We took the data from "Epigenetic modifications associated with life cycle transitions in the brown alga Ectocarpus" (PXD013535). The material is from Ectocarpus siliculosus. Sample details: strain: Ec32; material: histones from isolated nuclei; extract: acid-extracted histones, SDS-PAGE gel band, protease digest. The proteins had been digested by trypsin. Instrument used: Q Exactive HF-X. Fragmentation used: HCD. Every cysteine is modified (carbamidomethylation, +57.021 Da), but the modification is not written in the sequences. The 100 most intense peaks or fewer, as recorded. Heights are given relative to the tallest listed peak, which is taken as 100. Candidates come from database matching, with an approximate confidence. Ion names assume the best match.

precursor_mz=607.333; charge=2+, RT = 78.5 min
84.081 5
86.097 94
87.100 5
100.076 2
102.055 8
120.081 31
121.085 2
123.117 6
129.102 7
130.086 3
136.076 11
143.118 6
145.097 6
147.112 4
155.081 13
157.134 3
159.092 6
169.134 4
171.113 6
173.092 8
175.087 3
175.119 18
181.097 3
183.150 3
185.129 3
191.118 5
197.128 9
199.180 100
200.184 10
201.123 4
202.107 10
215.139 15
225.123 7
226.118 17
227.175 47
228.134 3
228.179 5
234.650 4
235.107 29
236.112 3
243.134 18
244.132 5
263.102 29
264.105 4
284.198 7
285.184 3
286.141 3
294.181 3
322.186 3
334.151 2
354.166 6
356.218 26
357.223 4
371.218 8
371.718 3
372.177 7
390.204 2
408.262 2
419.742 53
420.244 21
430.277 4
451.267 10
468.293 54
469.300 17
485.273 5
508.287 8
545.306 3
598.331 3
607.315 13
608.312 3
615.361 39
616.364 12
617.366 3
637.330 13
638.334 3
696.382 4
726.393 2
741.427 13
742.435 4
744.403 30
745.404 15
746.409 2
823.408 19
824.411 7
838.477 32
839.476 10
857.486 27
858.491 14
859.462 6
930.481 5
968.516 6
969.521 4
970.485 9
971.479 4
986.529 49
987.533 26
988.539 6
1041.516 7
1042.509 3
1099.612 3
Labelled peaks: 175.12 [y1] | 430.28 [y4] | 545.31 [y5] | 741.43 [y7] | 371.22 [y7++] | 838.48 [y8] | 419.74 [y8++] | 263.10 [b2] | 235.11 [a2] | 598.33 [precursor-H2O++] | 286.14 [internal VDA] | 294.18 [internal PPV] | 86.10 [Imm-L/I] | 120.08 [Imm-F] | 87.10 [Imm-L/I isotope] | 121.09 [Imm-F isotope] | 236.11 [a2 isotope] | 264.11 [b2 isotope] | 371.72 [y7++ isotope] | 420.24 [y8++ isotope] | 742.44 [y7 isotope] | 839.48 [y8 isotope]
Possible sequences:
1. DFLPPVDAALR (high)
Elemental formula: C56H88N14O16
Matched intensity: 30%
Bonds covered: 6 of 10
Taxon: Ectocarpus siliculosus
Residues the ladder does not order: D1-F2, P5-V6, A8-L10
Looks chimeric with: LIELEFPPVR (2+), giving 227.18 [b2] | 356.22 [b3] | 468.29 [y4] | 469.30 [b4] | 615.36 [y5] | 744.40 [y6] | 857.49 [y7] | 986.53 [y8] | 1099.61 [y9]